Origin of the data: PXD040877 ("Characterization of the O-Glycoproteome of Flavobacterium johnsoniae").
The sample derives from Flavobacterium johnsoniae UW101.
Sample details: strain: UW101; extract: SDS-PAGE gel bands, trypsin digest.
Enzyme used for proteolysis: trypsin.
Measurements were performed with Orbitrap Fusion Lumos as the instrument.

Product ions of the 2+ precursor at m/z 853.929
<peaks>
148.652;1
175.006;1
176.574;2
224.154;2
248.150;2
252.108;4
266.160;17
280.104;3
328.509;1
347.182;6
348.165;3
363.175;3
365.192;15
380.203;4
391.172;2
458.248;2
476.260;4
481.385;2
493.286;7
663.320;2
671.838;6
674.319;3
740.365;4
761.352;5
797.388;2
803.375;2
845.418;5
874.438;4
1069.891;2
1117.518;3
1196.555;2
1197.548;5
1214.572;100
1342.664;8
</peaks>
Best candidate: INHKPNELSGGEQQR
Chance of being right: 99%
Competing matches: n/a
Elemental formula: C70H115N25O25
Bond coverage: 8 of 14
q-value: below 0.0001
Source protein: ABC transporter related (Fjoh_2454, A5FH35)
Organism: Flavobacterium johnsoniae
Neutral mass: 1705.843 Da
Residues whose order the peaks leave open: N6-E7, G10-R15
Marked peaks: 674.319 (y6) | 761.352 (y7) | 874.438 (y8) | 1117.518 (y10) | 1214.572 (y11) | 1342.664 (y12) | 671.838 (y12 2+) | 740.365 (y13 2+) | 797.388 (y14 2+) | 365.192 (b3) | 493.286 (b4) | 1196.555 (y11-H2O) | 1197.548 (y11-NH3) | 663.320 (y12-NH3 2+) | 347.182 (b3-H2O) | 348.165 (b3-NH3) | 476.260 (b4-NH3) | 845.418 (precursor-NH3 2+) | 252.108 (int NH) | 266.160 (int HK) | 380.203 (int NHK)